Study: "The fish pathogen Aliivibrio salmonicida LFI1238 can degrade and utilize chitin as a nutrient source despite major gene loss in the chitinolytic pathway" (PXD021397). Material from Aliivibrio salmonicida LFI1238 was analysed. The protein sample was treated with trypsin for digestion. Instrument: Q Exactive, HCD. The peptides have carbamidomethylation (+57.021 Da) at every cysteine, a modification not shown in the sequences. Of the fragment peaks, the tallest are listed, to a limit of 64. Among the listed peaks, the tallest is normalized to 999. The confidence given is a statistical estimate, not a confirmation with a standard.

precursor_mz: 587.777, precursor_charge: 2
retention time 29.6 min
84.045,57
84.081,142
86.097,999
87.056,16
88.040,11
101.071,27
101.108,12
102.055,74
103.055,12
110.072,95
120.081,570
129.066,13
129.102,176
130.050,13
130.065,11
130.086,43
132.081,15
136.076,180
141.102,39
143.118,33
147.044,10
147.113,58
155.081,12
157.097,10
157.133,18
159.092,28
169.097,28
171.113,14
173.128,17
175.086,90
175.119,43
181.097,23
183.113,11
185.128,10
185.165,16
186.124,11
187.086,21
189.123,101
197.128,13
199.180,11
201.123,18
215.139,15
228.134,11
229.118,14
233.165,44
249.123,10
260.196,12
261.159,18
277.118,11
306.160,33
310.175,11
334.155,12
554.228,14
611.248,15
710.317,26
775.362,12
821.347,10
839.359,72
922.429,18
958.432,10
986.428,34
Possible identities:
  KYM[+15.9949]N[+0.9840]GVEFIG, weak
Precursor neutral mass: 1173.539 Da
Ion assignments:
| m/z | ion |
|---|---|
| 86.10 | imm(L/I) |
| 120.08 | imm(F) |
| 136.08 | imm(Y) |
| 129.10 | int. GV-CO |
| 84.08 | imm(K-NH3) |
| 189.12 | y2 |
| 102.06 | imm(E) |
| 839.36 | b7 |
| 84.05 | imm(E-H2O) |
| 233.17 | int. FI-CO |
| 986.43 | b8 |
| 710.32 | b6 |
| 201.12 | int. VE-CO |
| 261.16 | int. FI |
| 922.43 | b8-CH4SO |
| 611.25 | b5 |
| 554.23 | b4 |
| 171.11 | y2-H2O |
| 229.12 | int. VE |
| 775.36 | b7-CH4SO |
| 101.11 | a1 |
| 277.12 | int. EF |
| 958.43 | a8 |
| 249.12 | int. EF-CO |
| 157.10 | int. GV |
| 821.35 | b7-H2O |